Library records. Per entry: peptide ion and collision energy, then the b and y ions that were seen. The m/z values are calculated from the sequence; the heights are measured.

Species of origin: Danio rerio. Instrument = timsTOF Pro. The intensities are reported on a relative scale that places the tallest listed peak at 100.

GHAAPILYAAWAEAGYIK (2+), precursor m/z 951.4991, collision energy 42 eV
260.197: 64 = y2, 266.125: 100 = b3, 337.162: 60 = b4
423.260: 60 = y3, 434.215: 33 = b5, 480.282: 34 = y4
547.299: 45 = b6, 551.319: 60 = y5, 660.383: 52 = b7
680.361: 55 = y6, 751.398: 67 = y7, 823.446: 72 = b8
894.483: 34 = b9, 937.478: 60 = y8, 965.520: 42 = b10
1008.515: 15 = y9, 1079.552: 34 = y10, 1242.615: 13 = y11
1565.836: 27 = y14, 1636.873: 30 = y15

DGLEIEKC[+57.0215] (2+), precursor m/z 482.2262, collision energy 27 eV
286.140: 36 = b3, 307.143: 69 = y2, 415.182: 50 = b4
436.186: 56 = y3, 528.266: 8 = b5, 549.270: 96 = y4
678.313: 100 = y5, 791.397: 8 = y6, 848.418: 15 = y7

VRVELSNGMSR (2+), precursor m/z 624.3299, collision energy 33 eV
256.177: 88 = b2, 450.213: 79 = y4, 484.288: 52 = b4
597.372: 34 = b5, 651.288: 43 = y6, 684.404: 60 = b6
764.372: 47 = y7, 798.447: 71 = b7, 855.468: 83 = b8
893.415: 100 = y8, 986.509: 64 = b9, 992.483: 64 = y9
1073.541: 62 = b10

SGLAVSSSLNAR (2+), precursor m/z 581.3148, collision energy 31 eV
246.156: 13 = y2, 258.145: 24 = b3, 329.182: 45 = b4
360.199: 19 = y3, 428.250: 9 = b5, 473.283: 9 = y4
515.282: 12 = b6, 560.315: 17 = y5, 602.314: 8 = b7
647.347: 43 = y6, 734.379: 100 = y7, 802.430: 8 = b9
833.448: 18 = y8, 904.485: 11 = y9

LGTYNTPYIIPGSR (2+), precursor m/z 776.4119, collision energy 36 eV
272.160: 29 = b3, 319.172: 23 = y3, 416.225: 100 = y4
435.224: 11 = b4, 529.309: 27 = y5, 549.267: 27 = b5
642.393: 29 = y6, 650.314: 25 = b6, 747.367: 20 = b7
805.457: 19 = y7, 902.509: 26 = y8, 910.430: 13 = b8
1003.557: 28 = y9, 1023.515: 25 = b9, 1117.600: 12 = y10
1136.599: 13 = b10, 1233.651: 5 = b11

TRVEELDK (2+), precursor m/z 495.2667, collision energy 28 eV
262.140: 31 = y2, 375.224: 14 = y3, 486.267: 34 = b4
504.266: 36 = y4, 615.310: 48 = b5, 633.309: 14 = y5
728.394: 45 = b6, 732.377: 32 = y6, 843.421: 100 = b7

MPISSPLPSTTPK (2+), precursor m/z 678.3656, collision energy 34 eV
342.185: 100 = b3, 345.213: 63 = y3, 429.217: 24 = b4
446.261: 35 = y4, 516.249: 41 = b5, 613.301: 19 = b6
630.346: 67 = y6, 743.430: 54 = y7, 840.483: 19 = y8
927.515: 65 = y9, 1014.547: 74 = y10, 1112.566: 26 = b11
1224.683: 35 = y12

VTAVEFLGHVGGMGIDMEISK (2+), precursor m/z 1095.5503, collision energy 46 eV
347.229: 85 = y3, 500.271: 87 = b5, 607.312: 50 = y5
647.340: 100 = b6, 760.424: 74 = b7, 817.445: 20 = b8
892.444: 46 = y8, 1023.485: 20 = y9, 1053.573: 20 = b10
1137.528: 61 = y11

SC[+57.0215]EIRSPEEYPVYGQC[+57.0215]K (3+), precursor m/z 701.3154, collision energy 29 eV
248.070: 29 = b2, 307.143: 38 = y2, 323.652: 58 = b5^2+
328.147: 72 = y5^2+, 377.113: 42 = b3, 426.208: 100 = y7^2+
480.216: 62 = b8^2+, 492.223: 11 = y4, 507.739: 87 = y8^2+
544.737: 44 = b9^2+, 626.269: 34 = b10^2+, 646.298: 29 = b5
655.287: 35 = y5, 674.796: 56 = b11^2+, 685.308: 32 = y11^2+
724.330: 66 = b12^2+, 733.330: 37 = b6, 754.355: 56 = y6
806.875: 62 = y13^2+, 830.383: 24 = b7, 851.408: 37 = y7
863.417: 58 = y14^2+, 927.938: 85 = y15^2+, 959.425: 25 = b8
1014.471: 11 = y8, 1088.468: 13 = b9, 1251.531: 15 = b10
1447.652: 48 = b12

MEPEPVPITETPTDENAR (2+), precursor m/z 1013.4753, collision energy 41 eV
261.090: 98 = b2, 360.199: 50 = y3, 487.186: 38 = b4
489.242: 94 = y4, 584.238: 20 = b5, 683.307: 42 = b6
802.369: 100 = y7, 893.444: 52 = b8, 903.417: 22 = y8
1032.459: 74 = y9, 1133.507: 48 = y10, 1343.644: 40 = y12

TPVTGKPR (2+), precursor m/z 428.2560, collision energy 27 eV
199.108: 18 = b2, 272.172: 4 = y2, 298.176: 10 = b3
399.224: 22 = b4, 400.267: 29 = y3, 456.245: 22 = b5
457.288: 42 = y4, 558.336: 100 = y5, 657.404: 53 = y6
754.457: 11 = y7

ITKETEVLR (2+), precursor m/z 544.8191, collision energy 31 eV
288.203: 3 = y2, 343.234: 3 = b3, 387.271: 13 = y3
472.277: 2 = b4, 516.314: 20 = y4, 573.324: 5 = b5
617.362: 70 = y5, 702.367: 3 = b6, 746.404: 100 = y6
801.435: 2 = b7, 874.499: 43 = y7, 914.519: 3 = b8
975.547: 11 = y8

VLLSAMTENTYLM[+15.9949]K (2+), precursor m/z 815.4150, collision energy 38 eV
213.160: 79 = b2, 294.148: 51 = y2, 326.244: 91 = b3
407.232: 93 = y3, 413.276: 72 = b4, 484.313: 100 = b5
570.296: 93 = y4, 615.353: 13 = b6, 671.343: 53 = y5
716.401: 49 = b7, 785.386: 74 = y6, 845.444: 44 = b8
914.429: 40 = y7, 959.487: 47 = b9, 1015.477: 63 = y8
1060.534: 38 = b10, 1146.517: 82 = y9, 1217.554: 11 = y10
1304.586: 25 = y11, 1417.670: 46 = y12

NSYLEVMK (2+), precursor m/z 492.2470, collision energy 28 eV
278.153: 64 = y2, 365.146: 55 = b3, 377.222: 40 = y3
506.264: 100 = y4, 619.348: 89 = y5, 782.412: 45 = y6
869.444: 35 = y7